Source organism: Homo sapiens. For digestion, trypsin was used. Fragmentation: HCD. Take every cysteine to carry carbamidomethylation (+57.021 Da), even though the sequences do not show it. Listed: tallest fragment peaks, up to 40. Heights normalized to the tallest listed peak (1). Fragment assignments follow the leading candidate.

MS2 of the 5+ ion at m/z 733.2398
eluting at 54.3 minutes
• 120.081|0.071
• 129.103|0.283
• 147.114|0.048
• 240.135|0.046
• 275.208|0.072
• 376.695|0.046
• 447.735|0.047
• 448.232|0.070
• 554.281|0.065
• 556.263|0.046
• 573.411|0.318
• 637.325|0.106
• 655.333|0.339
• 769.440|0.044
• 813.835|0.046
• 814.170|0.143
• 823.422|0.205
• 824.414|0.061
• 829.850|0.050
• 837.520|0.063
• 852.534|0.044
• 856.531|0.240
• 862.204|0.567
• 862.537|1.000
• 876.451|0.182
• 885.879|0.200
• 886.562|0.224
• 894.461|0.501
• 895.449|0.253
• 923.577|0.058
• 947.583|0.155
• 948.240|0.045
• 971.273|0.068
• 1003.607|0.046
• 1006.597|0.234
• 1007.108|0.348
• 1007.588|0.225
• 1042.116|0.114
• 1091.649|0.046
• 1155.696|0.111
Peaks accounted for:
m/z 147.114: y1 +K
m/z 275.208: y2 +K
m/z 573.411: y5 +LGK
m/z 837.520: y15(2+)
m/z 829.850: y22(3+)
m/z 862.204: y23(3+) +P
m/z 885.879: y24(3+) +A
m/z 923.577: y25(3+) +I
m/z 556.263: b5
m/z 655.333: b6 +V
m/z 823.422: b8 +PA
m/z 894.461: b9 +A
m/z 129.103: y1-18
m/z 637.325: b6-18
m/z 876.451: b9-18
m/z 240.135: PAA internal
m/z 554.281: PVEEV internal
m/z 120.081: imm. F
m/z 862.537: y23(3+) isotope
Call: TPVEEVPAAIAPFQGRVLIGVGKLLRVYDLGKKK
Estimated probability: 0.90
Elemental formula: C170H285N45O44; Monoisotopic mass: 3661.1447 Da; Mass error: +4.9 ppm; Share of listed intensity explained: 62%